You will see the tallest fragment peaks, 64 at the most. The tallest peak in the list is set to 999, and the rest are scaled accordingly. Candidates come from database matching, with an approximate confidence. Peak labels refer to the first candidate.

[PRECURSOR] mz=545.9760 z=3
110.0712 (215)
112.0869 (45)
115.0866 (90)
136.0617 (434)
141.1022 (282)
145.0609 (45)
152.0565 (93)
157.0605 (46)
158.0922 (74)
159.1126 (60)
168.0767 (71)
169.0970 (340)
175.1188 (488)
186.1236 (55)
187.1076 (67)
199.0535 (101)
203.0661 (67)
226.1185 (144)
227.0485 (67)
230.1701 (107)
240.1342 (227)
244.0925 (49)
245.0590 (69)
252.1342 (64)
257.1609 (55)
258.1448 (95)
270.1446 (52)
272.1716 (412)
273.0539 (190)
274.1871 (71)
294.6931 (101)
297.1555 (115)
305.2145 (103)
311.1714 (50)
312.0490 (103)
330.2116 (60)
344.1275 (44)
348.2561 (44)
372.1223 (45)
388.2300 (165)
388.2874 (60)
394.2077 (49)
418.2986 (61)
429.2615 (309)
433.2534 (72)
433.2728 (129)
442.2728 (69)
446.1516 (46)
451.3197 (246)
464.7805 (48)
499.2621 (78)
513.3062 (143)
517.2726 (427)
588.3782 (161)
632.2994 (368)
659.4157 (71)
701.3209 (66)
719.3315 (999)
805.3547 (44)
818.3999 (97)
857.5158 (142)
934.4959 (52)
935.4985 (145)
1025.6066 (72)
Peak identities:
immonium H 110.0712
b3 226.1185
int APA 240.1342
int TAP-H2O 252.1342
int TAP 270.1446
y2^2 294.6931
b4 297.1555
tag ion 305.2145
int APAA 311.1714
y3^2 330.2116
y5^2 429.2615
y1 451.3197
y6^2 464.7805
y7^2 513.3062
y2 588.3782
y3 659.4157
y5 857.5158
y7 1025.6066
Candidate: GAPAAATAPAPTAHK[TMTpro] (very high)
Precursor mass error: -0.2 ppm
Bonds covered: 8 of 14
Organism: Homo sapiens
Precursor neutral mass: 1634.906 Da

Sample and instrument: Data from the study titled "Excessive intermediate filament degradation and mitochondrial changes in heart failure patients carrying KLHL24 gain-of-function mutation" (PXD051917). Origin (species): Homo sapiens. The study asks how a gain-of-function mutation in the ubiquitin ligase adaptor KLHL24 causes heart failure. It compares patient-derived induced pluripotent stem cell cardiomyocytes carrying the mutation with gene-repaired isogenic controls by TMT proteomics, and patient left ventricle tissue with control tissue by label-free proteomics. The protease used was trypsin. MS2 spectra: HCD, acquired on Orbitrap Exploris 480.